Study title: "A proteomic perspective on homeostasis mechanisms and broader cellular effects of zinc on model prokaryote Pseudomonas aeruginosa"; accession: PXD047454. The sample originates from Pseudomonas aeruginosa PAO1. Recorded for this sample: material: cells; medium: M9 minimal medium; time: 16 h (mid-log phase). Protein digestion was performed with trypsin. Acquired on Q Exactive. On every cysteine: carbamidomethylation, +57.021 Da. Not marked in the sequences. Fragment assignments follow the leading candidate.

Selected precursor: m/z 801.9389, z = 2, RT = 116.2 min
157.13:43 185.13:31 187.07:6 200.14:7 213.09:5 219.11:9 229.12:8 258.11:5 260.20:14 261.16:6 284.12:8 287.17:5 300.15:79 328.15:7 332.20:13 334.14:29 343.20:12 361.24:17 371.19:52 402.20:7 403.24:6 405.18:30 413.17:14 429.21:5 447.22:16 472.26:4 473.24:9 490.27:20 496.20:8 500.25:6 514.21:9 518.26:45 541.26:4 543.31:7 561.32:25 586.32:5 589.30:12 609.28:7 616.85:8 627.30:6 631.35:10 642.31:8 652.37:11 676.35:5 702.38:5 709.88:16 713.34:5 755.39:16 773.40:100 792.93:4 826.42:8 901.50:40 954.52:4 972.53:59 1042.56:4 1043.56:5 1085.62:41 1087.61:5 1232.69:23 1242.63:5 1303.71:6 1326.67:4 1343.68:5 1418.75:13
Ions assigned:
y7 773.40
b3 300.15
y9 972.53
b4 371.19
b5 518.26
a2 157.13
y10 1085.62
y8 901.50
b2 185.13
internal DAF 334.14
y5 561.32
y11 1232.69
a5 490.27
y3 361.24
internal IDAF 447.22
y7-H2O 755.39
y13++ 709.88
y2 260.20
internal PDAE 413.17
internal AFL 332.20
y13 1418.75
a4 343.20
y12++ 652.37
b6 631.35
internal PDAET 514.21
internal AF 219.11
internal PDA 284.12
y11++ 616.85
internal ID 229.12
internal AK 200.14
y10++ 543.31
internal PDAETL 627.30
y12 1303.71
internal FL 261.16
b5-H2O 500.25
internal DA 187.07
internal PD 213.09
b7 702.38
b12 1242.63
b10 isotope 1043.56
y6 676.35
b13 1343.68
b10 1042.56
parent-H2O++ 792.93
y9-H2O 954.52
Candidate: AIDAFLAKPDAETLK
Match confidence: 0.99
Other candidates: none
PTMs: none
Error: -2.0 ppm
Cleavages seen: 11 of 14
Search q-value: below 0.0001
Protein match: Insulin-cleaving metalloproteinase outer membrane protein (icmP, Q9HW32)
Order not shown by the fragments: A1-I2, A11-E12, L14-K15